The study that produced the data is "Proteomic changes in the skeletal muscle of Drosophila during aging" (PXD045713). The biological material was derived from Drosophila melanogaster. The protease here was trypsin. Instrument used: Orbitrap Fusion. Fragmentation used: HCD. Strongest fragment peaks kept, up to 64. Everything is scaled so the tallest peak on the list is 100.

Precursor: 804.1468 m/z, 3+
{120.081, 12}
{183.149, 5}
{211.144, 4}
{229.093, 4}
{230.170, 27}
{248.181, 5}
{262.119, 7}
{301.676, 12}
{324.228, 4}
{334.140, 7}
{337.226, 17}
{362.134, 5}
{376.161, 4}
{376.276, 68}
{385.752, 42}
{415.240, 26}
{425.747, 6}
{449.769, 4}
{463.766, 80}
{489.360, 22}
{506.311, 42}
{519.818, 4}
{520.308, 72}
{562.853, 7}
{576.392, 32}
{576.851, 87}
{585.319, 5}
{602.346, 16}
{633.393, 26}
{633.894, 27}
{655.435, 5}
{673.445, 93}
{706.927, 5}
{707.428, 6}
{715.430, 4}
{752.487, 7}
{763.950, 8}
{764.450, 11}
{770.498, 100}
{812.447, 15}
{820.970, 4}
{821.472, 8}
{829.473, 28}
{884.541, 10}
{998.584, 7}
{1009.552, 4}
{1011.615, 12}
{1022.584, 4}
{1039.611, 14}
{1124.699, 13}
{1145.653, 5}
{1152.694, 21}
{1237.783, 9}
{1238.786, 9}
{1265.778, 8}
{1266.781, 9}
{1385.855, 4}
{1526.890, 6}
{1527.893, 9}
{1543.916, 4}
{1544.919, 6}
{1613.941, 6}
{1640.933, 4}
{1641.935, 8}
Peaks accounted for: 770.50 = y5, 673.45 = y4, 576.85 = b8^2, 463.77 = b6^2, 520.31 = b7^2, 376.28 = y1, 385.75 = y5^2, 576.39 = y3, 829.47 = b5, 230.17 = whole tag, 633.89 = b9^2 isotope, 633.39 = b9^2, 415.24 = b5^2, 489.36 = y2, 1152.69 = b8, 337.23 = y4^2, 602.35 = b3, 812.45 = b5-NH3, 1039.61 = b7, 1124.70 = a8, 301.68 = b3^2, 120.08 = immonium F, 1011.62 = a7, 764.45 = b11^2 isotope, 884.54 = y6, 1238.79 = a9 isotope, 1237.78 = a9, 1527.89 = b11 isotope, 1266.78 = b9 isotope, 763.95 = b11^2, 1641.94 = b12 isotope, 1265.78 = b9, 998.58 = y7, 752.49 = y5-H2O, 262.12 = FN internal, 707.43 = b10^2 isotope, 1526.89 = b11, 706.93 = b10^2, 585.32 = b3-NH3, 183.15 = PI-CO internal, 1145.65 = y8, 655.44 = y4-H2O, 715.43 = b4, 1640.93 = b12, 229.09 = NN internal, 324.23 = PIL internal, 211.14 = PI internal, 376.16 = FNN internal, 1022.58 = b7-NH3, 820.97 = b12^2
Match: (+229.16)-RTDLNPILIFNNPPSIK(+229.16)
Match confidence: secure
Next best: n/a
Elemental formula: C105[13C]8H186N26[15N]2O29; Theoretical neutral mass: 2409.4150 Da; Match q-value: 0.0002; Source protein: Guanylate kinase (oya, Q9VTB3); Species: Drosophila melanogaster; Residues whose order the peaks leave open: R1-D3